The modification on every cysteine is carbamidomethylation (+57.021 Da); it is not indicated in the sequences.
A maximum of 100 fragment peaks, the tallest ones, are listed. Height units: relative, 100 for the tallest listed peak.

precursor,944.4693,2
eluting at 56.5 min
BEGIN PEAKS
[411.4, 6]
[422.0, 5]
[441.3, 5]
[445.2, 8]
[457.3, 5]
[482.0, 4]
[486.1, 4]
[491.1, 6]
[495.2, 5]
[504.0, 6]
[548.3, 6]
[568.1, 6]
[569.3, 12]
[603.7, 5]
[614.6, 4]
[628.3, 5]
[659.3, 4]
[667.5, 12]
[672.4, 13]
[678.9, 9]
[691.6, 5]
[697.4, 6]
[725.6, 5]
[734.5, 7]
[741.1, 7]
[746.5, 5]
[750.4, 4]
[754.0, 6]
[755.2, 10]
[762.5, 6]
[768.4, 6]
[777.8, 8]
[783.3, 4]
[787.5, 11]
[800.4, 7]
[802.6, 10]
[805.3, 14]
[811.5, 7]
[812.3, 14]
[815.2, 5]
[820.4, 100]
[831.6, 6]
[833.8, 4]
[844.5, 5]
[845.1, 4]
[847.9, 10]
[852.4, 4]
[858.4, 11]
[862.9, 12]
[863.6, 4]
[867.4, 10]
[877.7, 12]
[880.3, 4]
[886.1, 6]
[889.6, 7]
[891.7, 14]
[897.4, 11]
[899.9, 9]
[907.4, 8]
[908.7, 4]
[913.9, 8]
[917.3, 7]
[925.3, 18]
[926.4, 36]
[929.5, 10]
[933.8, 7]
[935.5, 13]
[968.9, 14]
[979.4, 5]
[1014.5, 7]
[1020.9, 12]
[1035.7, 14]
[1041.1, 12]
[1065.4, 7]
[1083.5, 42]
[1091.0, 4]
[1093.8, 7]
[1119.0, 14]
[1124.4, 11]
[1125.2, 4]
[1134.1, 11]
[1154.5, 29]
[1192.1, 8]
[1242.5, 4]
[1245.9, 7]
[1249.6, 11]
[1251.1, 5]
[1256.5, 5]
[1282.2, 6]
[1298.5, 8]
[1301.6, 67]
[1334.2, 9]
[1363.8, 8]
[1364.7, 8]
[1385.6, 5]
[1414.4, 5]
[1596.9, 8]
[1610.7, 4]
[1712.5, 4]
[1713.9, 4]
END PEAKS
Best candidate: FTPQIFADTPYTSLMR
Confidence: 0.99
Competing matches: none close
Mods: none; Elemental formula: C87H130N20O25S; Calculated monoisotopic mass: 1886.9237 Da; Share of listed intensity explained: 32%; Backbone bonds with an ion: 6 of 15; Precursor neutral mass: 1886.924 Da
Assigned peaks: 867.4 y7, 1083.5 y9, 1154.5 y10, 1301.6 y11, 820.4 y14^2, 734.5 b6, 805.3 b7, 1713.9 b15, 1065.4 y9-H2O, 457.3 b4-NH3, 569.3 b5-H2O, 787.5 b7-H2O, 935.5 precursor-H2O^2

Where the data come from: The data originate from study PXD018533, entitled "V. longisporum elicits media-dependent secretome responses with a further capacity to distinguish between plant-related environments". Sampled organism(s): Verticillium longisporum. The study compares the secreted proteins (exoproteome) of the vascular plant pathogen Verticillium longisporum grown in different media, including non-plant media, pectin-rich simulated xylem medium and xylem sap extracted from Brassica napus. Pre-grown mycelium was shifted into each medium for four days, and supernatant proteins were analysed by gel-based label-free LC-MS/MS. Conditions of this sample: strain: Vl43; material: culture supernatant (exoproteome); medium: simulated xylem medium; time: 4 days in test medium after 4 days pre-culture. The peptides result from digestion with trypsin. Instrument: LTQ Orbitrap Velos, CID. Fragment tolerance: 0.5 m/z.